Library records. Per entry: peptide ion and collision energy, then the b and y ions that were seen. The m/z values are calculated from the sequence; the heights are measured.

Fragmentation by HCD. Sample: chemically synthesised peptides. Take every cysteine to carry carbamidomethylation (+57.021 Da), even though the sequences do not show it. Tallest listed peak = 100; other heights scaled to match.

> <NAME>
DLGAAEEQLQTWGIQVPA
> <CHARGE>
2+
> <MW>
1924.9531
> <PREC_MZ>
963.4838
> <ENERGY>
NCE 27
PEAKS
mz=187.108 int=100 [y2]
mz=229.118 int=1 [b2]
mz=286.140 int=4 [b3]
mz=286.176 int=7 [y3]
mz=357.177 int=5 [b4]
mz=414.235 int=2 [y4]
mz=428.214 int=4 [b5]
mz=557.257 int=3 [b6]
mz=686.299 int=3 [b7]
mz=770.420 int=1 [y7]
mz=814.358 int=5 [b8]
mz=927.442 int=9 [b9]
mz=1055.500 int=7 [b10]
mz=1156.548 int=6 [b11]
mz=1342.627 int=3 [b12]
mz=1399.649 int=3 [b13]
$$$$

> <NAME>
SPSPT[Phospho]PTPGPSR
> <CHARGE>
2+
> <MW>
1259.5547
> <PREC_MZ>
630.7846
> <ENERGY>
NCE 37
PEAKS
mz=175.119 int=14 [y1]
mz=185.092 int=44 [b2]
mz=272.124 int=15 [b3]
mz=359.204 int=5 [y3]
mz=416.225 int=6 [y4]
mz=513.278 int=100 [y5]
mz=711.378 int=7 [y7]
$$$$

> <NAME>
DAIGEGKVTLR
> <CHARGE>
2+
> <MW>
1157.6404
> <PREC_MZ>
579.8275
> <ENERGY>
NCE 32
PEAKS
mz=175.119 int=9 [y1]
mz=187.071 int=25 [b2]
mz=288.203 int=2 [y2]
mz=300.155 int=12 [b3]
mz=337.221 int=6 [y6(2+)]
mz=357.177 int=8 [b4]
mz=389.251 int=10 [y3]
mz=401.743 int=4 [y7(2+)]
mz=430.253 int=46 [y8(2+)]
mz=486.219 int=2 [b5]
mz=486.795 int=50 [y9(2+)]
mz=488.319 int=17 [y4]
mz=522.314 int=15 [y10(2+)]
mz=616.414 int=7 [y5]
mz=673.436 int=40 [y6]
mz=770.404 int=2 [b8]
mz=802.478 int=15 [y7]
mz=859.500 int=100 [y8]
mz=972.584 int=10 [y9]
$$$$

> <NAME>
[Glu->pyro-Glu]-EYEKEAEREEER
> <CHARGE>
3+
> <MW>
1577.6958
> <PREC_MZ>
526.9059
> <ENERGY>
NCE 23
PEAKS
mz=175.119 int=18 [y1]
mz=275.103 int=10 [b2]
mz=304.162 int=52 [y2]
mz=359.678 int=18 [y5(2+)]
mz=404.145 int=6 [b3]
mz=424.199 int=7 [y6(2+)]
mz=433.204 int=4 [y3]
mz=459.717 int=57 [y7(2+)]
mz=509.235 int=12 [b8(2+)]
mz=524.239 int=100 [y8(2+)]
mz=532.240 int=4 [b4]
mz=562.247 int=6 [y4]
mz=573.757 int=4 [b9(2+)]
mz=588.286 int=55 [y9(2+)]
mz=638.278 int=62 [b10(2+)]
mz=652.807 int=17 [y10(2+)]
mz=661.283 int=14 [b5]
mz=702.799 int=20 [b11(2+)]
mz=861.362 int=4 [b7]
$$$$

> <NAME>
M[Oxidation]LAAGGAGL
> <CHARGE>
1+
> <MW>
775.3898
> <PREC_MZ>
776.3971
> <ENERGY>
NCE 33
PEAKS
mz=132.102 int=2 [y1]
mz=189.123 int=10 [y2]
mz=260.160 int=7 [y3]
mz=261.127 int=100 [b2]
mz=317.182 int=6 [y4]
mz=332.164 int=97 [b3]
mz=374.203 int=9 [y5]
mz=403.201 int=15 [b4]
mz=445.241 int=15 [y6]
mz=460.222 int=4 [b5]
mz=516.278 int=11 [y7]
mz=517.244 int=12 [b6]
mz=588.281 int=8 [b7]
$$$$

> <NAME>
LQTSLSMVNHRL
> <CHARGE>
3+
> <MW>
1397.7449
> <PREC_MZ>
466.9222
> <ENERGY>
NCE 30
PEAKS
mz=242.150 int=53 [b2]
mz=288.203 int=13 [y2]
mz=319.690 int=6 [y5(2+)]
mz=343.198 int=5 [b3]
mz=385.211 int=17 [y6(2+)]
mz=425.262 int=23 [y3]
mz=428.727 int=52 [y7(2+)]
mz=485.269 int=38 [y8(2+)]
mz=528.785 int=36 [y9(2+)]
mz=539.305 int=65 [y4]
mz=579.308 int=100 [y10(2+)]
mz=634.332 int=25 [b11(2+)]
mz=638.373 int=62 [y5]
mz=643.338 int=12 [y11(2+)]
mz=769.414 int=43 [y6]
mz=856.446 int=84 [y7]
mz=969.530 int=13 [y8]
mz=1056.562 int=10 [y9]
$$$$

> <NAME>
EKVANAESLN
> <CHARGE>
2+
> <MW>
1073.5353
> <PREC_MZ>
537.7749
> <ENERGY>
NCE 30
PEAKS
mz=133.061 int=100 [y1]
mz=246.145 int=17 [y2]
mz=258.145 int=4 [b2]
mz=333.177 int=5 [y3]
mz=357.213 int=6 [b3]
mz=415.206 int=4 [b8(2+)]
mz=428.250 int=5 [b4]
mz=533.257 int=2 [y5]
mz=542.293 int=3 [b5]
mz=613.330 int=6 [b6]
mz=742.373 int=10 [b7]
mz=829.405 int=23 [b8]
mz=942.489 int=18 [b9]
$$$$

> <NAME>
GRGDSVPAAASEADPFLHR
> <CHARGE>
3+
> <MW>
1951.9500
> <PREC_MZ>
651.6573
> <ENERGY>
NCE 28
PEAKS
mz=175.119 int=10 [y1]
mz=312.178 int=13 [y2]
mz=335.195 int=40 [y5(2+)]
mz=370.688 int=21 [b8(2+)]
mz=386.178 int=3 [b4]
mz=392.709 int=12 [y6(2+)]
mz=406.206 int=52 [b9(2+)]
mz=425.262 int=8 [y3]
mz=428.227 int=8 [y7(2+)]
mz=441.725 int=24 [b10(2+)]
mz=473.210 int=3 [b5]
mz=485.241 int=10 [b11(2+)]
mz=492.749 int=5 [y8(2+)]
mz=536.265 int=15 [y9(2+)]
mz=549.762 int=3 [b12(2+)]
mz=571.783 int=10 [y10(2+)]
mz=572.279 int=64 [b6]
mz=585.281 int=4 [b13(2+)]
mz=607.302 int=5 [y11(2+)]
mz=642.820 int=2 [y12(2+)]
mz=669.383 int=100 [y5]
mz=691.347 int=14 [y13(2+)]
mz=740.369 int=33 [b8]
mz=784.410 int=32 [y6]
mz=811.406 int=36 [b9]
mz=855.447 int=39 [y7]
mz=882.443 int=24 [b10]
mz=889.926 int=5 [b18(2+)]
mz=969.475 int=7 [b11]
mz=984.490 int=19 [y8]
mz=1071.522 int=33 [y9]
mz=1098.517 int=6 [b12]
mz=1142.559 int=12 [y10]
mz=1169.555 int=3 [b13]
mz=1213.596 int=4 [y11]
mz=1284.582 int=18 [b14]
$$$$

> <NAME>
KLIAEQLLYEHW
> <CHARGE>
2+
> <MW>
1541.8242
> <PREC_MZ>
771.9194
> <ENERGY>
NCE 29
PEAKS
mz=205.097 int=8 [y1]
mz=242.186 int=28 [b2]
mz=342.156 int=100 [y2]
mz=355.270 int=40 [b3]
mz=398.750 int=2 [b7(2+)]
mz=426.307 int=18 [b4]
mz=455.292 int=1 [b8(2+)]
mz=471.199 int=28 [y3]
mz=555.350 int=18 [b5]
mz=601.345 int=3 [b10(2+)]
mz=634.262 int=43 [y4]
mz=651.330 int=2 [y10(2+)]
mz=669.874 int=46 [b11(2+)]
mz=683.409 int=10 [b6]
mz=707.872 int=1 [y11(2+)]
mz=747.346 int=28 [y5]
mz=796.493 int=20 [b7]
mz=860.430 int=20 [y6]
mz=909.577 int=26 [b8]
mz=988.489 int=16 [y7]
mz=1072.640 int=16 [b9]
mz=1117.531 int=22 [y8]
mz=1188.568 int=51 [y9]
mz=1201.683 int=37 [b10]
mz=1301.652 int=41 [y10]
mz=1338.742 int=2 [b11]
mz=1414.737 int=11 [y11]
$$$$

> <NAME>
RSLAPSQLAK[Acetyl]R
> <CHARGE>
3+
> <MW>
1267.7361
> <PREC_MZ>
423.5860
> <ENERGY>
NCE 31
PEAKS
mz=175.119 int=13 [y1]
mz=208.634 int=2 [y3(2+)]
mz=244.140 int=1 [b2]
mz=263.161 int=4 [b5(2+)]
mz=265.176 int=3 [y4(2+)]
mz=306.677 int=2 [b6(2+)]
mz=345.224 int=10 [y2]
mz=357.224 int=13 [b3]
mz=416.262 int=55 [y3]
mz=421.248 int=2 [y7(2+)]
mz=428.262 int=100 [b4]
mz=529.346 int=53 [y4]
mz=612.346 int=11 [b6]
mz=657.404 int=12 [y5]
mz=740.405 int=20 [b7]
mz=744.436 int=11 [y6]
mz=841.489 int=1 [y7]
$$$$

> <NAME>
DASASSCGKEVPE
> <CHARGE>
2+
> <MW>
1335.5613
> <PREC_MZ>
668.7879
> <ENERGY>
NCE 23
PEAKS
mz=187.071 int=1 [b2]
mz=245.113 int=100 [y2]
mz=274.103 int=2 [b3]
mz=344.182 int=1 [y3]
mz=345.140 int=1 [b4]
mz=432.173 int=1 [b5]
mz=497.201 int=2 [b10(2+)]
mz=546.735 int=1 [b11(2+)]
mz=595.261 int=2 [b12(2+)]
mz=658.341 int=1 [y6]
mz=818.371 int=1 [y7]
mz=905.403 int=3 [y8]
mz=992.435 int=5 [y9]
mz=993.394 int=7 [b10]
mz=1063.472 int=1 [y10]
mz=1092.463 int=60 [b11]
$$$$

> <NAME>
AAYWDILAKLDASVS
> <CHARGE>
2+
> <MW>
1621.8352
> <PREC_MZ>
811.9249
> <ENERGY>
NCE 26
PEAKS
mz=106.050 int=4 [y1]
mz=143.081 int=10 [b2]
mz=205.118 int=80 [y2]
mz=292.150 int=22 [y3]
mz=306.145 int=98 [b3]
mz=363.187 int=11 [y4]
mz=478.214 int=7 [y5]
mz=492.224 int=39 [b4]
mz=516.779 int=8 [b9(2+)]
mz=573.321 int=5 [b10(2+)]
mz=591.298 int=10 [y6]
mz=607.251 int=68 [b5]
mz=630.835 int=57 [b11(2+)]
mz=659.356 int=6 [y12(2+)]
mz=666.353 int=29 [b12(2+)]
mz=709.869 int=33 [b13(2+)]
mz=719.393 int=67 [y7]
mz=720.335 int=89 [b6]
mz=740.888 int=5 [y13(2+)]
mz=759.404 int=5 [b14(2+)]
mz=790.430 int=100 [y8]
mz=833.419 int=64 [b7]
mz=903.515 int=93 [y9]
mz=904.456 int=62 [b8]
mz=1016.599 int=34 [y10]
mz=1032.551 int=9 [b9]
mz=1131.626 int=53 [y11]
mz=1145.635 int=27 [b10]
mz=1260.662 int=27 [b11]
mz=1317.705 int=30 [y12]
mz=1331.699 int=28 [b12]
mz=1418.731 int=42 [b13]
mz=1480.768 int=3 [y13]
$$$$

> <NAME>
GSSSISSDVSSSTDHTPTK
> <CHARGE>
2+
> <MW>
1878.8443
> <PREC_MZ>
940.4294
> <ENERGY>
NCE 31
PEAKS
mz=145.061 int=8 [b2]
mz=147.113 int=6 [y1]
mz=232.093 int=4 [b3]
mz=248.160 int=7 [y2]
mz=319.125 int=19 [b4]
mz=345.213 int=51 [y3]
mz=432.209 int=9 [b5]
mz=446.261 int=19 [y4]
mz=519.241 int=5 [b6]
mz=530.749 int=2 [y10(2+)]
mz=580.283 int=2 [y11(2+)]
mz=583.320 int=32 [y5]
mz=606.273 int=2 [b7]
mz=637.797 int=2 [y12(2+)]
mz=681.313 int=6 [y13(2+)]
mz=721.300 int=6 [b8]
mz=724.829 int=25 [y14(2+)]
mz=781.371 int=11 [y15(2+)]
mz=799.394 int=10 [y7]
mz=820.368 int=3 [b9]
mz=824.887 int=8 [y16(2+)]
mz=868.403 int=10 [y17(2+)]
mz=886.427 int=18 [y8]
mz=907.400 int=2 [b10]
mz=911.919 int=1 [y18(2+)]
mz=973.458 int=29 [y9]
mz=1060.491 int=83 [y10]
mz=1159.559 int=33 [y11]
mz=1274.586 int=28 [y12]
mz=1361.618 int=46 [y13]
mz=1434.598 int=5 [b15]
mz=1448.650 int=100 [y14]
mz=1535.646 int=10 [b16]
mz=1561.734 int=10 [y15]
mz=1648.766 int=3 [y16]
$$$$

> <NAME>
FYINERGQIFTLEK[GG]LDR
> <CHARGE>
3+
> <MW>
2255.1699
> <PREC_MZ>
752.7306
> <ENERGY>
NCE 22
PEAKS
mz=175.119 int=20 [y1]
mz=290.146 int=12 [y2]
mz=311.139 int=32 [b2]
mz=403.230 int=16 [y3]
mz=444.251 int=14 [y6(2+)]
mz=494.775 int=14 [y7(2+)]
mz=561.291 int=26 [b9(2+)]
mz=568.309 int=15 [y8(2+)]
mz=624.851 int=12 [y9(2+)]
mz=634.825 int=17 [b10(2+)]
mz=645.368 int=23 [y4]
mz=685.349 int=23 [b11(2+)]
mz=774.410 int=37 [y5]
mz=887.495 int=24 [y6]
mz=916.984 int=53 [y14(2+)]
mz=927.481 int=20 [b14(2+)]
mz=973.526 int=100 [y15(2+)]
mz=988.542 int=39 [y7]
mz=1008.490 int=20 [b8]
mz=1121.574 int=23 [b9]
mz=1135.611 int=27 [y8]
$$$$